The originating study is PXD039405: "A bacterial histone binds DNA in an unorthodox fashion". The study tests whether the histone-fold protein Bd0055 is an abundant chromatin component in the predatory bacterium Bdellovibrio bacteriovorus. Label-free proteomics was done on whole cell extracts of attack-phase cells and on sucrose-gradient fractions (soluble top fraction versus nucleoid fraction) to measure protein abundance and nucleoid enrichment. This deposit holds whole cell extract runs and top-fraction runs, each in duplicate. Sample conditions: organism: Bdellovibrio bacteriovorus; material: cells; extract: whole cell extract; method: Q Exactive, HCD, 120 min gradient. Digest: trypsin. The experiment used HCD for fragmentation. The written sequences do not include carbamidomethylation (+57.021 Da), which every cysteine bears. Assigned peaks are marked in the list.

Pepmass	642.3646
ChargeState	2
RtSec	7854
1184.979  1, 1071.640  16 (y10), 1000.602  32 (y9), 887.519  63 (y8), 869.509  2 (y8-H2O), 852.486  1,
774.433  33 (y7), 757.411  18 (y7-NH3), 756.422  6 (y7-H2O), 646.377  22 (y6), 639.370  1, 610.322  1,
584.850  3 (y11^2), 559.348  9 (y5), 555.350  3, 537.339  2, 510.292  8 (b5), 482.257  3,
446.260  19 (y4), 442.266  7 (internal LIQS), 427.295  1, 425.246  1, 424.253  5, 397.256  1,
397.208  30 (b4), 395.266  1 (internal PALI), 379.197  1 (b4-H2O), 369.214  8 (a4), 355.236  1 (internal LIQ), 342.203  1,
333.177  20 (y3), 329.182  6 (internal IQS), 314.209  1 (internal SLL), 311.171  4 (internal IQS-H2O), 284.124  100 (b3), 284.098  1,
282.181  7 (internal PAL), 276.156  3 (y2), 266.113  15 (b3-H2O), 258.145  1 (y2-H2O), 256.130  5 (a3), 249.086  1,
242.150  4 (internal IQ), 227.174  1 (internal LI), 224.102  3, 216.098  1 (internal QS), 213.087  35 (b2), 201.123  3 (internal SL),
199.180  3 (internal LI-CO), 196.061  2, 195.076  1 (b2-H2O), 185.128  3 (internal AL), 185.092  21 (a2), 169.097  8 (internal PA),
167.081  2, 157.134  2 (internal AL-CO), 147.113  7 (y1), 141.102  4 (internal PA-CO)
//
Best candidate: DPALIQSLLGEK
Est. probability: 99%
Formula: C57H98N14O19; Matched intensity: 94%; Backbone bonds with an ion: 11 of 11; Protein match: Endolytic murein transglycosylase (mltG, Q6MRF5); Protein positions: 146-157; Measured neutral mass: 1282.715 Da; Order taken from the database: none